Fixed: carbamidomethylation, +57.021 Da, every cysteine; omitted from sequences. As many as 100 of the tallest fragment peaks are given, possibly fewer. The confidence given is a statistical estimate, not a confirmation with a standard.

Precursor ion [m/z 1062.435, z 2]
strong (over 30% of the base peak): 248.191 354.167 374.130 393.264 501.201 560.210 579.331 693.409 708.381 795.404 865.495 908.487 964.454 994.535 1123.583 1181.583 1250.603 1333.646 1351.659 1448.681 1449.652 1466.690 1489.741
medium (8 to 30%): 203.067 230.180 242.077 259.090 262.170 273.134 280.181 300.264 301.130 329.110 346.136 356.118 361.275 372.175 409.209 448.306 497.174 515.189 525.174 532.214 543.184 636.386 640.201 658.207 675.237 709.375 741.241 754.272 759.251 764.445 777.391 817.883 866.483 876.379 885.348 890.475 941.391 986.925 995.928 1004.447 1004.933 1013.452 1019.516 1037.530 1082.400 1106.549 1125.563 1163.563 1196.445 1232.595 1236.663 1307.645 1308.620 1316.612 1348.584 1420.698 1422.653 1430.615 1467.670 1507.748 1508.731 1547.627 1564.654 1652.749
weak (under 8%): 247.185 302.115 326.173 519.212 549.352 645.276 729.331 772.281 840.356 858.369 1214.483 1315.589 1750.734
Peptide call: DSGNWDTS(+79.97)GSELSEGELEK(+4.03) - 0.75 or DSGNWDTSGS(+79.97)ELSEGELEK(+4.03) - 0.25
The fragments leave the site open.
Neutral mass: 2122.855 Da
Peaks accounted for (best match): {"795.404": "y7", "1351.659": "y13-H3PO4", "579.331": "y5", "1250.603": "y12-H3PO4", "374.130": "b4", "1466.690": "y14-H3PO4", "560.210": "b5", "1181.583": "y11", "354.167": "internal ELE-H2O", "908.487": "y8", "393.264": "y3", "543.184": "b5-NH3", "1348.584": "y12", "1564.654": "y14", "532.214": "a5", "1037.530": "y9", "658.207": "b6-NH3", "280.181": "y2", "203.067": "b2", "372.175": "internal ELE", "675.237": "b6", "1163.563": "y11-H2O", "262.170": "y2-H2O", "890.475": "y8-H2O", "356.118": "b4-H2O", "1013.452": "p-H3PO4++", "242.077": "b3-H2O", "777.391": "y7-H2O", "1652.749": "y15-H3PO4", "346.136": "a4", "1106.549": "y10-H2O", "301.130": "internal NW", "1547.627": "y14-NH3", "759.251": "b7-NH3", "1019.516": "y9-H2O", "273.134": "internal NW-CO", "1750.734": "y15", "302.115": "internal WD"}

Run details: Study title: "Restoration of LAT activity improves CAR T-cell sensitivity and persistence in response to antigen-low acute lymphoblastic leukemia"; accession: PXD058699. organism=Homo sapiens. Proteolytic enzyme: trypsin. How were the spectra acquired? On Q Exactive HF-X, using HCD.